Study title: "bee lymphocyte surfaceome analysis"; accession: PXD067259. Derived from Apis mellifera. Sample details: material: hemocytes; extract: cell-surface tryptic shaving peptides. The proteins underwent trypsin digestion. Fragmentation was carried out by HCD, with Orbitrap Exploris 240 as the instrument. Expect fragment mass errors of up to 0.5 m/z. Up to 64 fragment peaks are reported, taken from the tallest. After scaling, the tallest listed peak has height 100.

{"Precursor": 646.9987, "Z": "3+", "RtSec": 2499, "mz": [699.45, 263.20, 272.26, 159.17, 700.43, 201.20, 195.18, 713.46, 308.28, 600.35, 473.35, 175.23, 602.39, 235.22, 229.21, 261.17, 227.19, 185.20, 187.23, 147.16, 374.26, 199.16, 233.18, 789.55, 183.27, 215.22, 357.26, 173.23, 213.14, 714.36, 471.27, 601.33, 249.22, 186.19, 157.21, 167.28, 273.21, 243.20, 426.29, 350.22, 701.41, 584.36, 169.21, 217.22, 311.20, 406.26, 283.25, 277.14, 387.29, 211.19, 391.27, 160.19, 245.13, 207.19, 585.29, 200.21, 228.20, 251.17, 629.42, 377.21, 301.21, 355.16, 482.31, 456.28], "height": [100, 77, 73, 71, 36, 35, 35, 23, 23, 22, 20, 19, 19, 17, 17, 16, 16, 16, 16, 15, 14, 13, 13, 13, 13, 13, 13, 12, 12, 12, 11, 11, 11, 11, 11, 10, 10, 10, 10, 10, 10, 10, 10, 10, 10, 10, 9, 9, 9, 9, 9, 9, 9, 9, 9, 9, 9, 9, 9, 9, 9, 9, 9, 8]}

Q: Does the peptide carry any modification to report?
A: No, nothing to report.

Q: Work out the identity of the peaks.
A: y_1 175.23, y_4 473.35, y_5 602.39, y_6 699.45, b_2 195.18, b_3 308.28, b_4 471.27, b_5 600.35, b_6 713.46, b_6^2 357.26, y_1-H2O 157.21, y_4-NH3 456.28, y_5-H2O 584.36, imm. W 159.17, b_5 isotope 601.33, y_6 isotope 700.43, b_6 isotope 714.36

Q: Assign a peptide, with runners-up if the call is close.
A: GHIYEILNNWPEQAVR [very high, 99%]